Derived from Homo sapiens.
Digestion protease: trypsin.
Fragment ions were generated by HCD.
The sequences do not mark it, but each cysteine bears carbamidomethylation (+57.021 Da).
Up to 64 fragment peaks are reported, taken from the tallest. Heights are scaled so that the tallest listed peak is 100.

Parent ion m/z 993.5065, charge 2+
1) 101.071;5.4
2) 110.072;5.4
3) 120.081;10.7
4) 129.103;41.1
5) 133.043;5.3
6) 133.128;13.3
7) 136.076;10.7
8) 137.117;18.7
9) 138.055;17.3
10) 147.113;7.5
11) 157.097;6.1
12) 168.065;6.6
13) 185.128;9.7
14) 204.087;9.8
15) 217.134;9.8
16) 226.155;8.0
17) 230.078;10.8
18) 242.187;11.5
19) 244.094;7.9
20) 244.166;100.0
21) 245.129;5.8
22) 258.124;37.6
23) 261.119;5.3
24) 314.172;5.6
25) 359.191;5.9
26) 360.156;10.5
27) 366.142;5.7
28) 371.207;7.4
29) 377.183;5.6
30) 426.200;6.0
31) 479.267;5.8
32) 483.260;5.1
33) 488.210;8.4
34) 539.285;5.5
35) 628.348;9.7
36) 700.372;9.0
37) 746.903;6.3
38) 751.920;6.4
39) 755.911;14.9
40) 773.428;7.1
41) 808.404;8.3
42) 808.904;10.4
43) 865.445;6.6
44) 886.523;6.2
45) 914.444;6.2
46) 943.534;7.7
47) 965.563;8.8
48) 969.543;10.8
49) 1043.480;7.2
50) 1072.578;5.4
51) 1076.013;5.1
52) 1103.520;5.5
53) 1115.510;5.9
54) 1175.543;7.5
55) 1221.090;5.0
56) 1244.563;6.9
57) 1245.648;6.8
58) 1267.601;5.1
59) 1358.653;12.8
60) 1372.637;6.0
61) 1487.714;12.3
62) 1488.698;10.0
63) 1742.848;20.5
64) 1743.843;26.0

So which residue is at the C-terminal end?
K, lysine.

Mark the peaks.
147.11 y1 | 244.17 y2 | 359.19 y3 | 943.53 y8 | 1072.58 y9 | 1358.65 y13 | 1487.71 y14 | 808.40 y15++ | 258.12 b2 | 371.21 b3 | 628.35 b5 | 914.44 b9 | 1043.48 b10 | 1742.85 b16 | 129.10 y1-H2O | 226.16 y2-H2O | 230.08 internal GGD | 244.09 internal EGG | 700.37 internal PLNFLD | 120.08 imm. F | 808.90 y15++ iso1 | 1743.84 b16 iso1

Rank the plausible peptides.
AWLKEGGGDEPLNFLDPK (99%)

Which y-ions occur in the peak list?
y1, y2, y3, y8, y9, y13, y14 and y15.

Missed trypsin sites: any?
The missed-cleavage count is 1, with no cut after K4.

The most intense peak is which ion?
The annotation at m/z 244.166 is y2, which stands for the last 2 residues (PK), charge 1+.